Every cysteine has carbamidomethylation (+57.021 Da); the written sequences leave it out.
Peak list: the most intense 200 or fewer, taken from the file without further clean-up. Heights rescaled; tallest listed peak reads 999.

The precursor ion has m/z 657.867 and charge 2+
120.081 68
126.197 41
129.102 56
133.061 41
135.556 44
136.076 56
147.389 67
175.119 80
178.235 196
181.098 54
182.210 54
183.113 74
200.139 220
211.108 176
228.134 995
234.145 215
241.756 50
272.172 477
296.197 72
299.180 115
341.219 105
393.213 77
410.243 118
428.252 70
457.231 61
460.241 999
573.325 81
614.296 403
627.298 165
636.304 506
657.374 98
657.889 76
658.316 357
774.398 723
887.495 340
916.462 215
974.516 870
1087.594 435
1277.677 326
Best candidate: LNLSISNLPESK
Confidence: confident, 99%
PTMs: none
Chemical formula: C57H99N15O20
Calculated mass: 1313.7191 Da
Intensity explained: 55%
Cleavages seen: 7 of 11
Source protein: Uncharacterized protein LOC113496067 (LOC113496067, A0A7E5VRR3)
Protein's organism: Trichoplusia ni
Precursor neutral mass: 1313.719 Da
Stretches of unproven order: L1-N2, S6-N7, P9-E10, S11-K12
Fragment ions:
| m/z | ion |
|---|---|
| 234.15 | y2 |
| 460.24 | y4 |
| 573.33 | y5 |
| 774.40 | y7 |
| 974.52 | y9 |
| 1087.59 | y10 |
| 228.13 | b2 |
| 341.22 | b3 |
| 428.25 | b4 |
| 129.10 | y1-H2O |
| 211.11 | b2-NH3 |
| 410.24 | b4-H2O |
| 200.14 | a2 |

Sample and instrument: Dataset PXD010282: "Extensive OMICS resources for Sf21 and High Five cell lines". Species listed for the study: Spodoptera frugiperda and Trichoplusia ni. Conditions of this sample: strain: High Five; material: cells; extract: tryptic peptides, high pH reversed-phase prefractionated; method: MaxQuant Andromeda peak list, HCD FTMS. The digestion used trypsin. Fragments with a clear isotope pattern were recalculated as singly charged ions.